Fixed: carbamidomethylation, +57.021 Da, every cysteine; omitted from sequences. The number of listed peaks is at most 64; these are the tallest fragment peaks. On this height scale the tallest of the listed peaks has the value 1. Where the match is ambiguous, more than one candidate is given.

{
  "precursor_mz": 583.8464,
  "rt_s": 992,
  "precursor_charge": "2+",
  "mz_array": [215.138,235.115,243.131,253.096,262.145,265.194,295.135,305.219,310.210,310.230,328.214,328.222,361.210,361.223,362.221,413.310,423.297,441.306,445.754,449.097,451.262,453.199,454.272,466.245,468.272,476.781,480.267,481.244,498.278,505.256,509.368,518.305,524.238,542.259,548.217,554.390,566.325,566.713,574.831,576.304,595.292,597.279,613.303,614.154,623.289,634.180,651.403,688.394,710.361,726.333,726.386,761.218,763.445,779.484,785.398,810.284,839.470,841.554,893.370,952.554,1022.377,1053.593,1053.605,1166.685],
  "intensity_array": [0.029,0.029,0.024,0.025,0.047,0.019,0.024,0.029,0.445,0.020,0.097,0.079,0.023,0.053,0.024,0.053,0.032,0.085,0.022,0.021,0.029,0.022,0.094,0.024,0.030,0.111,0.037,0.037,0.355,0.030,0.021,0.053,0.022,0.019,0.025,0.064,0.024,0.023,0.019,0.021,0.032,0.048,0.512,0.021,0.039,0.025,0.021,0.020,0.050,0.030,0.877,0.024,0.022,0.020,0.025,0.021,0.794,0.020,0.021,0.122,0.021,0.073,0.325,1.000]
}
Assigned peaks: 498.278 y4 | 613.303 y5 | 726.386 y6 | 839.470 y7 | 952.554 y8 | 476.781 y8 2+ | 1053.605 y9 | 215.138 b2 | 328.222 b3 | 441.306 b4 | 554.390 b5 | 480.267 y4-H2O | 595.292 y5-H2O | 468.272 y8-NH3 2+ | 310.210 b3-H2O | 423.297 b4-H2O | 651.403 b6-H2O | 413.310 a4 | 1166.685 precursor
Match: LTLLIDHVSR (firm)
PTMs: none; Calculated monoisotopic mass: 1165.6819 Da; Mass error: -3.1 ppm; Backbone bonds with an ion: 6 of 9; Protein: Sphingoid long chain base kinase 4 (LCB4, Q12246); Location: 187-196; Observed mass: 1165.678 Da; Stretches of unproven order: H7-R10

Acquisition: Species: Saccharomyces cerevisiae. Proteins were cut into peptides with trypsin. Acquisition instrument: timsTOF Pro.